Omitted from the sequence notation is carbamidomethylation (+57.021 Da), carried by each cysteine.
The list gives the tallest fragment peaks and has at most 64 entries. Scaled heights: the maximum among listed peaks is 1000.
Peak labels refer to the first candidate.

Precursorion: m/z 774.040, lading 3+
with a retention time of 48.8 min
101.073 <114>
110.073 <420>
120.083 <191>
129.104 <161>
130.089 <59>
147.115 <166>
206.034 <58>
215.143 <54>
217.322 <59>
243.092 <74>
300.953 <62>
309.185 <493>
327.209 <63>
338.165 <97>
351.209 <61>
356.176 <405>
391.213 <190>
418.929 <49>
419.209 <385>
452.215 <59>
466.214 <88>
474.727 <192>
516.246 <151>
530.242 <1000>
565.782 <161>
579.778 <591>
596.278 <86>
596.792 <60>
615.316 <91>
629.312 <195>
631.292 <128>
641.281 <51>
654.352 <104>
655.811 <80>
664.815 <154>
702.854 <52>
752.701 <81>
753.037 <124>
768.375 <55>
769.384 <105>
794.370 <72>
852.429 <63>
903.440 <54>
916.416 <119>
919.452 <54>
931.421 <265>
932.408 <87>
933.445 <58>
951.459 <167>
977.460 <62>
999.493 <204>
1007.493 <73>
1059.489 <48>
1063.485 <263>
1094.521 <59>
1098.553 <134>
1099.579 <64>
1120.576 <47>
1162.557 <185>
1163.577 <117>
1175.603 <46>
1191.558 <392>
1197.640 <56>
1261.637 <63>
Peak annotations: y1 at 147.12 | y3 at 351.21 | y6 at 654.35 | y7 at 769.38 | y8 at 916.42 | y9 at 1063.49 | y10 at 1162.56 | y11 at 1261.64 | y16 2+ at 951.46 | b4 at 419.21 | b6 at 631.29 | b7 at 794.37 | b8 at 931.42 | b8 2+ at 466.21 | b9 at 1059.49 | b9 2+ at 530.24 | b10 2+ at 579.78 | b11 2+ at 629.31 | b12 2+ at 702.85 | y1-H2O at 129.10 | y1-NH3 at 130.09 | y9-CH4SO at 999.49 | y16-CH4SO 2+ at 919.45 | a4 at 391.21 | parent-CH4SO 3+ at 752.70 | parent-NH3 3+ at 768.38 | internal QVV at 327.21 | internal PDYHQ at 641.28 | Imm-Q at 101.07 | Imm-H at 110.07 | Imm-F at 120.08 | parent-CH4SO 3+ isotope at 753.04
Match: (pyro)-QGIHPDYHQVVFM(ox)DTTTGFK, probability 99%
Elemental formula: C105H150N26O32S | Calculated mass: 2319.0630 Da | Matched intensity: 61% | Bonds covered: 12 of 19 | Protein: Large ribosomal subunit protein bL31B (rpmE2, A0AAW9JW86) | Observed mass: 2319.098 Da

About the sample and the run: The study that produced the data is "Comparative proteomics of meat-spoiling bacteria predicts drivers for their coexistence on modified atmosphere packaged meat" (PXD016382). Sample details: material: bacterial cells; medium: meat simulation medium; time: exponential growth phase. For digestion, trypsin was used. Acquisition: HCD on Q Exactive HF-X.